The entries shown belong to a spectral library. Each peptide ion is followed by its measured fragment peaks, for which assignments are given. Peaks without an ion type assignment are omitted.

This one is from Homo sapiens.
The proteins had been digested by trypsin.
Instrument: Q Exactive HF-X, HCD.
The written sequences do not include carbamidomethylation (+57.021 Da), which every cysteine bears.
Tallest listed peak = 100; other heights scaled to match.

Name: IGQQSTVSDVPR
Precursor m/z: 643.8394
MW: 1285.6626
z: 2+
n	m/z (Th)	RelativeIntensity	assignment
1	101.071	67	immonium Q
2	173.128	38	int. TV-CO
3	175.118	35	y1
4	201.123	37	int. TV
5	272.171	43	y2
6	371.240	35	y3
7	573.296	62	y5
8	672.362	32	y6
9	773.415	41	y7
10	860.443	100	y8
11	988.495	63	y9
//
P(correct): 99%